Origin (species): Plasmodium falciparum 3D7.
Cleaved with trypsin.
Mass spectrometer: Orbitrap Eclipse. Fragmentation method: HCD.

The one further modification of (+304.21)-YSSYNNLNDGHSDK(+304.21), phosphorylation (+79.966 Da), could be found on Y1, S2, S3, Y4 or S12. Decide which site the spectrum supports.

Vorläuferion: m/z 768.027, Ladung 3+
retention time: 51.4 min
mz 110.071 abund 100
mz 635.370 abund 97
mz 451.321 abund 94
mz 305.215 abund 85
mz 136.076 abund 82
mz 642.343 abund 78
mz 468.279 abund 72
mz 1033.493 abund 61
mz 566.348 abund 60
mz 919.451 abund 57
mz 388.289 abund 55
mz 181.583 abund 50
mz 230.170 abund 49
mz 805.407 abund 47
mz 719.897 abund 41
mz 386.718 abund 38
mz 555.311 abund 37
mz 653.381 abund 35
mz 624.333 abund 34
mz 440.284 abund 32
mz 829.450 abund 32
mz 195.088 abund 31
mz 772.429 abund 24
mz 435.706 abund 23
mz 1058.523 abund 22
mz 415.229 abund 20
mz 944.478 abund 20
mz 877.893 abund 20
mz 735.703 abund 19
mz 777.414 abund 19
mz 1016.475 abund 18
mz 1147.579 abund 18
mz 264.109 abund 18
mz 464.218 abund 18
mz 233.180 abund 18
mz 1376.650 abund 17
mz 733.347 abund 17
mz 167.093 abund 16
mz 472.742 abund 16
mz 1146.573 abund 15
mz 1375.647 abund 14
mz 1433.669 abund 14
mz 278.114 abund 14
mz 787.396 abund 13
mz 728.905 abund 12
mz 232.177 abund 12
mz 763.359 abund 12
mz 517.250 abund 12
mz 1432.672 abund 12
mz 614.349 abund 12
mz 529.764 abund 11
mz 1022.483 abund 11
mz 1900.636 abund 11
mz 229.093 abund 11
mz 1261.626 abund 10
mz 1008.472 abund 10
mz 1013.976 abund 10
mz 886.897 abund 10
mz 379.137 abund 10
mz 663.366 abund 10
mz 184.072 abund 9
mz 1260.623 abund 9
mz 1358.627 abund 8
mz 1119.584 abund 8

It sits on S12: (+304.21)-YSSYNNLNDGHS(+79.97)DK(+304.21). The fragment evidence, b4 at 805.407, b5 at 919.451 and b6 at 1033.493, agrees with S12 but not with Y4. With the modification on S12 there is a fit to b3 at 642.343, b5 at 919.451 and b6 at 1033.493; with it on S3 there is not. Take b3 at 642.343, b5 at 919.451 and b6 at 1033.493: this evidence fits S12 and not S2.

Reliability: 99%
Peak identities: {"y1": 451.321, "y2": 566.348, "y3": 733.347, "y4++": 435.706, "y5++": 464.218, "b1": 468.279, "b2": 555.311, "b3": 642.343, "b4": 805.407, "b5": 919.451, "b6": 1033.493, "b7": 1146.573, "b8": 1260.623, "b9": 1375.647, "b10": 1432.672, "y3-H3PO4": 635.370, "y4-H3PO4": 772.429, "y4-H3PO4++": 386.718, "y5-H3PO4": 829.450, "y5-H3PO4++": 415.229, "y6-H3PO4": 944.478, "y6-H3PO4++": 472.742, "y7-H3PO4": 1058.523, "y7-H3PO4++": 529.764, "b3-H2O": 624.333, "b4-H2O": 787.396, "b6-NH3": 1016.475, "b9-NH3": 1358.627, "a1": 440.284, "a3": 614.349, "a4": 777.414, "internal GH-CO": 167.093, "internal GH": 195.088, "internal NN": 229.093, "internal YN": 278.114, "Imm-H": 110.071, "Imm-Y": 136.076, "cleaved tag": 305.215, "b7 M+1": 1147.579, "b8 M+1": 1261.626, "b9 M+1": 1376.650, "b10 M+1": 1433.669}